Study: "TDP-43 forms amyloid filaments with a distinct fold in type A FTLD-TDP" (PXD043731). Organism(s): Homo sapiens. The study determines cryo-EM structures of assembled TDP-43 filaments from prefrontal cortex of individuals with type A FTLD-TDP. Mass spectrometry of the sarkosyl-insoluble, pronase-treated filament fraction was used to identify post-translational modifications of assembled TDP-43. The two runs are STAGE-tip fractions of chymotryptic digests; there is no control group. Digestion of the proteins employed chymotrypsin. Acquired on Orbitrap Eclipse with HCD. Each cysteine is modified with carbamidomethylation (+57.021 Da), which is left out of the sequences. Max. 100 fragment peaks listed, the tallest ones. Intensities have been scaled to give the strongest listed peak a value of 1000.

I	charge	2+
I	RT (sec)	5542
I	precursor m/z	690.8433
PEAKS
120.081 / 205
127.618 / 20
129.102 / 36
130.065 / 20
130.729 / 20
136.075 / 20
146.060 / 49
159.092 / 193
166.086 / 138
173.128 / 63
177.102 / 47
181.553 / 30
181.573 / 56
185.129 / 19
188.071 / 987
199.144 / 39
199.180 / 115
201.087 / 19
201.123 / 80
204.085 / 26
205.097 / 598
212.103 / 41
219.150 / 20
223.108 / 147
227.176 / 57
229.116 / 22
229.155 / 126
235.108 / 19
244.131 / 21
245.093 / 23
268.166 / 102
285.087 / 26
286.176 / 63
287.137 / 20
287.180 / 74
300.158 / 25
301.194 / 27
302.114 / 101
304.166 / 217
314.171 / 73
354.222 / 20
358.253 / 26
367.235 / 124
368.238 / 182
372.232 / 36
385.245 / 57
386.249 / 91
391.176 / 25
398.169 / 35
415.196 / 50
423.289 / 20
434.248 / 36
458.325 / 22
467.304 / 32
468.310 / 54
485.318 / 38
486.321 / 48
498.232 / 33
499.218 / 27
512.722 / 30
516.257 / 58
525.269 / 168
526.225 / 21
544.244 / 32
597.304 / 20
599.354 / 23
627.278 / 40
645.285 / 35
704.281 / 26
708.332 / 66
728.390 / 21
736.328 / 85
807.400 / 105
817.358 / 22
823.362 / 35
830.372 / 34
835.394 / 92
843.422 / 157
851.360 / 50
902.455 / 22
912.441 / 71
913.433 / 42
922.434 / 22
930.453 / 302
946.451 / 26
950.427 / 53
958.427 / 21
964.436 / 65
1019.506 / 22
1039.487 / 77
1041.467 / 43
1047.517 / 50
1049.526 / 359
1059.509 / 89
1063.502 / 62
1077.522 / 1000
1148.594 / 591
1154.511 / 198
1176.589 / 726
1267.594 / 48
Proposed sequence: ILDTREDSFVW
P(correct): 99%
Modified residues: none; Molecular formula: C63H93N15O20; Theoretical neutral mass: 1379.6721 Da; Mass error: -0.1 ppm; Cleavages seen: 9 of 10; From protein: Pleckstrin homology domain-containing family A member 1 (PLEKHA1, Q9HB21); Observed mass: 1379.672 Da; Residues whose order the peaks leave open: T4-R5
Peak identities:
  1077.52 b9
  1176.59 b10
  205.10 y1
  1148.59 a10
  1049.53 a9
  930.45 b8
  304.17 y2
  120.08 immonium F
  1154.51 y9
  159.09 immonium W
  843.42 b7
  199.18 a2
  1059.51 b9-18
  201.12 internal LD-28
  1039.49 y8
  912.44 b8-18
  227.18 b2
  1267.59 y10
  913.43 b8-17
  599.35 b5
  902.46 a8
  229.12 internal LD
  728.39 b6
  235.11 internal SF
Probably mixed in: WDIETGQQTVGF/2 at m/z 690.82, with y1 166.09, y2 223.11, b2 302.11, b3 415.20, b4 544.24, b5 645.29, b7 830.37, b8 958.43